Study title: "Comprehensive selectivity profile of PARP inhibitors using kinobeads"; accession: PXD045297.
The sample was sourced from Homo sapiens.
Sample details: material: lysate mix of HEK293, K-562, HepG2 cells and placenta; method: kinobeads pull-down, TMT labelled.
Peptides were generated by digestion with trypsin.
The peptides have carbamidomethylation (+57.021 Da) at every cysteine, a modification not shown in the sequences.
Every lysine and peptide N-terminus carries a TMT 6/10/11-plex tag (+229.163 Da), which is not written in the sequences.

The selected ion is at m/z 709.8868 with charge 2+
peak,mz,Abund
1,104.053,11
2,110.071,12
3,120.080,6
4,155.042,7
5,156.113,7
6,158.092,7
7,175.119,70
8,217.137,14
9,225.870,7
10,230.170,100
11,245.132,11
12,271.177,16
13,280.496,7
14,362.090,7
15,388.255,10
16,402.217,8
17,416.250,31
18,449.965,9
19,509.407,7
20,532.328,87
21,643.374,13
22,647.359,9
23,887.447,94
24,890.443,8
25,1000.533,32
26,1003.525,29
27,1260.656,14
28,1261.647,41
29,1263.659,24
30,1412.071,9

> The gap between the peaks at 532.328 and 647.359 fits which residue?
Taking the difference yields 115.031, in agreement with aspartate (D), residue mass 115.027.

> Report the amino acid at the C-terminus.
Arginine, i.e. R.

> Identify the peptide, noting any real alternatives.
#1 WLNEDIMLR, 99%

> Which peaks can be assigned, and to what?
cleaved tag at 230.170, b5 at 887.447, y4 at 532.328, y1 at 175.119, b6 at 1000.533, b1 at 416.250, y8 at 1003.525, y2-NH3 at 271.177, int IM-CO at 217.137, b3 at 643.374, Imm-M at 104.053, int IM at 245.132, a1 at 388.255, y5 at 647.359, y7 at 890.443, y3-NH3 at 402.217, y1-NH3 at 158.092